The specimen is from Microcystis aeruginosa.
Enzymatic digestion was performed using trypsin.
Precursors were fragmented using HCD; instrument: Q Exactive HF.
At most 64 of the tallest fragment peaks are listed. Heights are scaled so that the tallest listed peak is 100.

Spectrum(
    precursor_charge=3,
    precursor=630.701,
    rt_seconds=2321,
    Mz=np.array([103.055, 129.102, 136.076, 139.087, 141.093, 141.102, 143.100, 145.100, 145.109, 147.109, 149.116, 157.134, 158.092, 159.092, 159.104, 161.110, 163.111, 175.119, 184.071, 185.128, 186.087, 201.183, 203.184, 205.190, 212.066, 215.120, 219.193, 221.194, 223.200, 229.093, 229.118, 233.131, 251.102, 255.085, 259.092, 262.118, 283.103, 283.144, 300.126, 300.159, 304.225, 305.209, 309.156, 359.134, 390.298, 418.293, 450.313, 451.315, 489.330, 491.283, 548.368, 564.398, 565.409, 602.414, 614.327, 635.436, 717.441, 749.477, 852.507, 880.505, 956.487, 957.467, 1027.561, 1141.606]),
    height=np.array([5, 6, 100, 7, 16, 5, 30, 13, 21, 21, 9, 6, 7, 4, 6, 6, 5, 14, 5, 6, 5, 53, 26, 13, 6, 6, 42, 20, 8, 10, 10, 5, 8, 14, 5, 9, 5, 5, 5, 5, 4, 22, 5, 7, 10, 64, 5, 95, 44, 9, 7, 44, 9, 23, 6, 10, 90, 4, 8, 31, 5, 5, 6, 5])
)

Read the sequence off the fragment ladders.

The neutral mass calculated from the precursor m/z 630.701 and charge 3+ is 1889.081 Da.

y series, reading in from the C-terminus, initial value water plus a proton (19.018):
y1 451.315: +432.297 = K(+304.21)
y2 564.398: +113.083 = L/I
y3 635.436: +71.038 = A
y4 749.477: +114.041 = N
From: last y ion; to: whole peptide (MH+); difference: 1140.61 = a gap that this step does not resolve

b ladder, read from the N-terminal end, beginning with a proton (1.007):
b1 418.293: +417.286 = L/I with the terminal +304.21
b2 489.330: +71.037 = A
b3 602.414: +113.084 = L/I
b4 717.441: +115.027 = D
b5 880.505: +163.064 = Y
b6 1027.561: +147.056 = F
b7 1141.606: +114.045 = N

The spectrum matches [iTRAQ8plex]-LALDYFNNALK[iTRAQ8plex], whose calculated mass is 1889.087 Da. Note that the steps do not separate L from I.

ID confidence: confident
Fragment annotation: 136.076 (imm(Y)) | 157.134 (int AL-CO) | 158.092 (int NA-CO) | 185.128 (int AL) | 186.087 (int NA) | 229.093 (int NN) | 229.118 (int LD) | 262.118 (int FN) | 300.126 (int NNA) | 305.209 (cleaved tag) | 390.298 (a1) | 418.293 (b1) | 451.315 (y1) | 489.330 (b2) | 564.398 (y2) | 602.414 (b3) | 635.436 (y3) | 717.441 (b4) | 749.477 (y4) | 852.507 (a5) | 880.505 (b5) | 1027.561 (b6) | 1141.606 (b7)